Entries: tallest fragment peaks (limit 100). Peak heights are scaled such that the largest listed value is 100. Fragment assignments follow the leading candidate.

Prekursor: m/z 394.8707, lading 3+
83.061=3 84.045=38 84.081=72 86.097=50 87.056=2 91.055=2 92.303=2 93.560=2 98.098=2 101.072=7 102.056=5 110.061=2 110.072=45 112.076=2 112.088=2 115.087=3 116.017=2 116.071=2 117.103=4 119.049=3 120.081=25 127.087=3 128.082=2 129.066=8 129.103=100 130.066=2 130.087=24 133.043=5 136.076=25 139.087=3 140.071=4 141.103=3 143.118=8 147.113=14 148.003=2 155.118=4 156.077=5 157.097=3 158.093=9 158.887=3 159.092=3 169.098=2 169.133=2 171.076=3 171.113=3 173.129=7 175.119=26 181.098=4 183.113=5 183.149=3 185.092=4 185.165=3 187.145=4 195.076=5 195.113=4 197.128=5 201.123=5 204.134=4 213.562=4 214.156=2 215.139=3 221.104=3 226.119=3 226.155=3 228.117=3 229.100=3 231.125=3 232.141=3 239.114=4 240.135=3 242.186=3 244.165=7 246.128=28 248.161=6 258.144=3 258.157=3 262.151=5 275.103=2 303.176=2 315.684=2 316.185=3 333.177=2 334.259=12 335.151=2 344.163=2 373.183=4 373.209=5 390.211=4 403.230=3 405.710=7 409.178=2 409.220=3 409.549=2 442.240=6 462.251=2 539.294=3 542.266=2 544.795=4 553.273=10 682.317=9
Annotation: 175.119 y1 +R; 262.151 y2 +S; 390.211 y3 +Q; 553.273 y4 +Y; 682.317 y5 +E; 405.710 y6++ +K; 462.251 y7++ +L; 542.266 y8++ +C[Carbamidomethyl]; 158.093 y1-NH3; 84.045 immonium E-H2O; 84.081 immonium K-NH3; 86.097 immonium L/I; 101.072 immonium Q; 102.056 immonium E; 112.088 immonium R-NH3; 133.043 immonium C(cam); 136.076 immonium Y
Peptide matches:
1) VC[Carbamidomethyl]LKEYQSR (firm)
Monoisotopic mass: 1181.5863 Da
Mass error: +3.4 ppm
Share of listed intensity explained: 36%
Bonds covered: 8 of 8
From protein: Protein jagged-1 (JAG1, P78504)
Position in protein: 77-85
Taxon: Homo sapiens
Measured neutral mass: 1181.590 Da

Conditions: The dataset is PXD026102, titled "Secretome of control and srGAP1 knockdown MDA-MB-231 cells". Source species: Homo sapiens. Conditions of this sample: strain: MDA-MB-231; material: conditioned medium (secretome); health: breast cancer; time: 48 h conditioning. Proteins were cut into peptides with trypsin. The measurements were made on Q Exactive HF.